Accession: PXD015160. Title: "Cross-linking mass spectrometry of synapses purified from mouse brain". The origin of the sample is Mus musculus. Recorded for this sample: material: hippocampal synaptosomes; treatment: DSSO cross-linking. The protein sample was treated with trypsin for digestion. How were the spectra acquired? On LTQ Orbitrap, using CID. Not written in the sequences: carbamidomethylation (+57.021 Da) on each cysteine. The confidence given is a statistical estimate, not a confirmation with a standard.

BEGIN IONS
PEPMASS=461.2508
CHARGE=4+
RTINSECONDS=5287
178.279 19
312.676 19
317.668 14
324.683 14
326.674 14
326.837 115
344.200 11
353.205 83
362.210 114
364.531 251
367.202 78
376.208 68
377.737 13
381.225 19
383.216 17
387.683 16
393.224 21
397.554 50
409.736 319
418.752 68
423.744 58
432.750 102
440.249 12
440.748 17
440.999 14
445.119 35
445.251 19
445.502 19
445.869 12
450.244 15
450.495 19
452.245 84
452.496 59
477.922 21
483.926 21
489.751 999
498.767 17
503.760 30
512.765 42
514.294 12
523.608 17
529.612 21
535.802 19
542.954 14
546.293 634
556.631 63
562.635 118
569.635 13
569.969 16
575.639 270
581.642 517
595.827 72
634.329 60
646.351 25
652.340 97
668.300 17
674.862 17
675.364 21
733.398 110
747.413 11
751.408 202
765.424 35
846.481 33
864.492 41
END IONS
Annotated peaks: 489.75 y8²⁺, 546.29 y9²⁺, 581.64 y16³⁺, 409.74 y7²⁺, 364.53 y9³⁺, 751.41 b8, 562.64 y15³⁺, 326.84 y8³⁺, 733.40 b8-H2O, 432.75 b9²⁺, 652.34 b7, 367.20 b8-H2O²⁺, 595.83 y10²⁺, 376.21 b8²⁺, 556.63 b16³⁺, 634.33 b7-H2O, 423.74 b9-H2O²⁺, 397.55 y10³⁺, 512.77 b10²⁺, 864.49 b9, 846.48 b9-H2O, 503.76 b10-H2O²⁺, 646.35 y11²⁺, 393.22 b4, 483.93 y13³⁺, 675.36 y12²⁺ 13C, 529.61 y14³⁺, 445.25 precursor-CH4SO⁴⁺, 381.23 y6²⁺, 445.50 precursor-CH4SO⁴⁺ 13C, 674.86 y12²⁺, 450.24 y12³⁺, 317.67 b7-H2O²⁺, 326.67 b7²⁺, 324.68 y5²⁺, 377.74 y7-CH4SO²⁺, 514.29 y9-CH4SO²⁺
Likeliest peptide: VGVHTGTVLCGILGM(+15.99)RR
Confidence in the match: 99%
Mods: oxidation on M15; Calculated monoisotopic mass: 1840.9764 Da; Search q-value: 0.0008